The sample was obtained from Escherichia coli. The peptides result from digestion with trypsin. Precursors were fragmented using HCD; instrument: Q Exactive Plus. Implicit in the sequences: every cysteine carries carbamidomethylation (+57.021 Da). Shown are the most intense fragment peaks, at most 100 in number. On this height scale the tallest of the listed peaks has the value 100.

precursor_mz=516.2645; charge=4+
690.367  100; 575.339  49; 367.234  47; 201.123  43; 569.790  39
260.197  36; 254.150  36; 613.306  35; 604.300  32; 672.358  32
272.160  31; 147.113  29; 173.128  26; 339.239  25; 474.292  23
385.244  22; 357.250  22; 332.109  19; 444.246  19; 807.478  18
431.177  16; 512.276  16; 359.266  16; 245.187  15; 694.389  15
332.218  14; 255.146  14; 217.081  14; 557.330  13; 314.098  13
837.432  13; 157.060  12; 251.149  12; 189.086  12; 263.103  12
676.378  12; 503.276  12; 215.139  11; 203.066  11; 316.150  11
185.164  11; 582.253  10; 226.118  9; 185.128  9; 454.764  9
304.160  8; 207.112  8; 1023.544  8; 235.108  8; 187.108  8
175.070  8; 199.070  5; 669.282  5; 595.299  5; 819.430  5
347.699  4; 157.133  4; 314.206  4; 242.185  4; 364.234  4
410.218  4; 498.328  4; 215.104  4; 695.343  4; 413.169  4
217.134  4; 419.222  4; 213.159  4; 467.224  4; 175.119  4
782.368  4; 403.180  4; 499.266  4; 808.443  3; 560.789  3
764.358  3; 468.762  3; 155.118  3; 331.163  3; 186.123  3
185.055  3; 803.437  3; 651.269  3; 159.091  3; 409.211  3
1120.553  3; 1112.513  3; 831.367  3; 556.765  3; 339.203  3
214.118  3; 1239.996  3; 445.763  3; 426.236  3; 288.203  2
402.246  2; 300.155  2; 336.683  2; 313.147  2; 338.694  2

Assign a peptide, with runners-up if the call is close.
SDKIIHLTDDSFDTDVLK
ID confidence: 0.99

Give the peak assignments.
{"y1": 147.113, "a2": 175.070, "b2-H2O": 185.055, "int(VL-CO)": 185.164, "int(DV-CO)": 187.108, "int(TD-CO)": 189.086, "int(TD-H2O)": 199.070, "b2": 203.066, "int(SF-CO)": 207.112, "int(VL)": 213.159, "int(DV)": 215.104, "int(LT)": 215.139, "int(TD)": 217.081, "int(SF)": 235.108, "y2-H2O": 242.185, "int(IH)": 251.149, "y2": 260.197, "int(FD)": 263.103, "b3-H2O": 313.147, "int(TDD-H2O)": 314.098, "int(TDV)": 316.150, "b3": 331.163, "int(TDD)": 332.109, "y6-H2O 2+": 336.683, "b6-H2O 2+": 338.694, "b6 2+": 347.699, "y3": 359.266, "int(IIH)": 364.234, "b11 3+": 409.211, "y7-H2O 2+": 410.218, "y7 2+": 419.222, "b4-H2O": 426.236, "int(DTDV)": 431.177, "b4": 444.246, "b8-H2O 2+": 445.763, "b8 2+": 454.764, "int(HLTD)": 467.224, "y4": 474.292, "b9-H2O 2+": 503.276, "b9 2+": 512.276, "b5": 557.330, "b10-H2O 2+": 560.789, "b10 2+": 569.790, "y5": 575.339, "b11-H2O 2+": 604.300, "b11 2+": 613.306, "y6-H2O": 672.358, "b6-H2O": 676.378, "y6": 690.367, "b6": 694.389, "b7": 807.478, "y7-H2O": 819.430, "y7": 837.432, "b9": 1023.544, "b10-H2O": 1120.553}

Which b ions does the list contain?
b2, b3, b4, b5, b6, b7, b8, b9, b10 and b11.

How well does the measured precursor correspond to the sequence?
The calculated m/z is 516.2639, so the error is +1.1 ppm.

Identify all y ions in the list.
y1, y2, y3, y4, y5, y6 and y7.